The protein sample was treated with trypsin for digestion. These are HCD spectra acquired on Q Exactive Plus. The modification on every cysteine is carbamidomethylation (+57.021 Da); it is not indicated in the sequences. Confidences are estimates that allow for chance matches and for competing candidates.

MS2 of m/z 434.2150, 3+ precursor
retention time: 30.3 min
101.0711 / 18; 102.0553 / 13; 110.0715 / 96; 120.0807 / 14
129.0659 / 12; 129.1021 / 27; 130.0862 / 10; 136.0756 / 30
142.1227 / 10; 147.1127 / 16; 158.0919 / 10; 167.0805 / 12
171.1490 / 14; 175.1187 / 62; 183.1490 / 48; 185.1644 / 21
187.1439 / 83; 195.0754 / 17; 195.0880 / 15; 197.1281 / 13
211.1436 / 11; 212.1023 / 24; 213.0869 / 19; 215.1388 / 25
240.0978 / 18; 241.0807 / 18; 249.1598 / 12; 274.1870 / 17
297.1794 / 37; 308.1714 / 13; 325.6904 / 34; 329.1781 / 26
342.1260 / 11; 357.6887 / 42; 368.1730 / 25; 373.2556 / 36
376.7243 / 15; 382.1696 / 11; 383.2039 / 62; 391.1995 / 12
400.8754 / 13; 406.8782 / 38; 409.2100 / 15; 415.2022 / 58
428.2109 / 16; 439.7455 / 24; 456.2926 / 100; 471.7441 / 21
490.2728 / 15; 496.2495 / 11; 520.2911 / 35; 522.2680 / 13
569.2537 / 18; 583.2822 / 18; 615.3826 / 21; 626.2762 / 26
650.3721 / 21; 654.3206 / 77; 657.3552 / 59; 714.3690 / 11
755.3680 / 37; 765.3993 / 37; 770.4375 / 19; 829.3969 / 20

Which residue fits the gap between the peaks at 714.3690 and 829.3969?
The gap amounts to 115.0279; the matching residue is aspartate (D) at residue mass 115.0269.

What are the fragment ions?
101.0711 is a1; 102.0553 is E immonium; 110.0715 is H immonium; 158.0919 is y1-NH3; 175.1187 is y1; 240.0978 is b2-H2O; 241.0807 is b2-NH3; 274.1870 is y2; 297.1794 is y5-CH4SO²⁺; 325.6904 is y6-CH4SO²⁺; 329.1781 is y5²⁺; 342.1260 is b3-NH3; 357.6887 is y6²⁺; 373.2556 is y3; 382.1696 is b7-H2O²⁺; 383.2039 is y7-CH4SO²⁺; 415.2022 is y7²⁺; 428.2109 is precursor-H2O³⁺; 439.7455 is y8-CH4SO²⁺; 456.2926 is y4-CH4SO; 471.7441 is y8²⁺; 490.2728 is y9-CH4SO²⁺; 520.2911 is y4; 522.2680 is y9²⁺; 569.2537 is b5-H2O; 626.2762 is b6-H2O; 650.3721 is y6-CH4SO; 657.3552 is y5; 714.3690 is y6; 765.3993 is y7-CH4SO; 829.3969 is y7

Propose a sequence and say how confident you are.
QETLDGHM[Oxidation]VVR
Probability correct: 99%
Close rivals: n/a

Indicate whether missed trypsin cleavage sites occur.
Count: 0.

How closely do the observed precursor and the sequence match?
m/z calculated: 434.2153. Resulting error: -0.7 ppm.